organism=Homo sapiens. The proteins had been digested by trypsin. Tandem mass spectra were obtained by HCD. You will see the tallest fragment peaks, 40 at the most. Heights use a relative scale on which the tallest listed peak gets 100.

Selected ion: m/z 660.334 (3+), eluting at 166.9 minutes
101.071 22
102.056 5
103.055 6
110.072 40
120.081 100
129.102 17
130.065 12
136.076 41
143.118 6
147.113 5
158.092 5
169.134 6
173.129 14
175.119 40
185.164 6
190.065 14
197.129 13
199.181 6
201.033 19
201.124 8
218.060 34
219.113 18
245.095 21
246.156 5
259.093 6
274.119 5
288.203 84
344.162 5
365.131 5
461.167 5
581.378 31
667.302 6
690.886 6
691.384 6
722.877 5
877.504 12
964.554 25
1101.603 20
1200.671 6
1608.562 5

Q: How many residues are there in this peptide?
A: It contains 17 residues.

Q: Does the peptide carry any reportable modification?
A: Yep: carbamidomethylation on C2 and oxidation on M7.

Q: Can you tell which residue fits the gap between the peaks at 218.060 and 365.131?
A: The gap is 147.071, which matches phenylalanine (F), residue mass 147.068.

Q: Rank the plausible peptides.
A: {"GC[Carbamidomethyl]FAVPM[Oxidation]VHSTFLIDLR": "99%"}

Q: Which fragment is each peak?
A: 110.072 (immonium H), 120.081 (immonium F), 158.092 (y1-NH3), 169.134 (internal VP-CO), 175.119 (y1), 190.065 (a2), 197.129 (internal VP), 218.060 (b2), 219.113 (internal FA), 245.095 (internal PM[Oxidation]), 288.203 (y2), 344.162 (internal VPM[Oxidation]), 365.131 (b3), 690.886 (y12-CH4SO 2+), 691.384 (y12-CH4SO 2+ isotope), 722.877 (y12 2+), 877.504 (y7), 964.554 (y8), 1101.603 (y9), 1200.671 (y10)

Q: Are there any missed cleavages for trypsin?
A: Zero.

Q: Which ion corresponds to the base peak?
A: m/z 120.081 represents immonium F, namely the immonium ion of phenylalanine.

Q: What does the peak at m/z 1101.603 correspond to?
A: For m/z 1101.603, the assignment is y9: the last 9 residues (HSTFLIDLR), charge 1+.